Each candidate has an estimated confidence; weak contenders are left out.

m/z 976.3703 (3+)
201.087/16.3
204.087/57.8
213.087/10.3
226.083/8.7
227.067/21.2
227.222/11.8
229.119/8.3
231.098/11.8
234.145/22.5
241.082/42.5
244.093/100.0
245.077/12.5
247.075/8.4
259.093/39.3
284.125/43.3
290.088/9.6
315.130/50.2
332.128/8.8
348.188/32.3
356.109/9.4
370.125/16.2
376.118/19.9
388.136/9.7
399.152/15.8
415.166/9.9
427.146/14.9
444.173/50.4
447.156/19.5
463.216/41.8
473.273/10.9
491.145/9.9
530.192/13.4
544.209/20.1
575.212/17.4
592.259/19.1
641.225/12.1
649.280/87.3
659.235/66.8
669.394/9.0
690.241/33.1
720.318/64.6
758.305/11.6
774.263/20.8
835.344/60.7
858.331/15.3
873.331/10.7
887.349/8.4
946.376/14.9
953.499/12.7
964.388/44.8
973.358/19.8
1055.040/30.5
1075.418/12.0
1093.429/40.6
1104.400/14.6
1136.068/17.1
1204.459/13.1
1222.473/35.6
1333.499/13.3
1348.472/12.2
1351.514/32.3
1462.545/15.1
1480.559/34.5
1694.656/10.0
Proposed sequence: DQAEMDPADMEDVEEEEEDAGEDNSK (very high, 99%)
Modified residues: none; Intensity explained: 85%; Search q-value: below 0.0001; Source protein: Nucleosome assembly protein 1-like 1 isoform X1 (nap1l1, A0A8M2BJ06); Protein's organism: Danio rerio; Residues whose order the peaks leave open: D1-Q2, P7-A8, S25-K26
Ion assignments: 234.15 -> y2, 348.19 -> y3, 463.22 -> y4, 592.26 -> y5, 649.28 -> y6, 720.32 -> y7, 835.34 -> y8, 964.39 -> y9, 1093.43 -> y10, 1222.47 -> y11, 1351.51 -> y12, 1480.56 -> y13, 1694.66 -> y15, 244.09 -> b2, 315.13 -> b3, 444.17 -> b4, 575.21 -> b5, 690.24 -> b6, 858.33 -> b8, 973.36 -> b9, 1104.40 -> b10, 1348.47 -> b12, 946.38 -> y9-H2O, 1075.42 -> y10-H2O, 1204.46 -> y11-H2O, 1333.50 -> y12-H2O, 1462.55 -> y13-H2O, 226.08 -> b2-H2O, 227.07 -> b2-NH3, 427.15 -> b4-NH3, 201.09 -> int. AE, 213.09 -> int. DP, 229.12 -> int. VE, 231.10 -> int. EE-CO, 241.08 -> int. EE-H2O, 245.08 -> int. ED, 247.08 -> int. MD, 259.09 -> int. EE, 284.13 -> int. DPA, 332.13 -> int. AEM, 370.13 -> int. EEE-H2O, 376.12 -> int. EMD, 388.14 -> int. EEE, 399.15 -> int. DPAD, 415.17 -> int. MDPA, 447.16 -> int. AEMD, 491.15 -> int. DMED, 544.21 -> int. PADME, 659.24 -> int. PADMED

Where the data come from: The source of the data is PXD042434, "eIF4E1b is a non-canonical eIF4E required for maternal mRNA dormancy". The specimen is from Danio rerio. Proteins were cut into peptides with trypsin. Fragmented using HCD.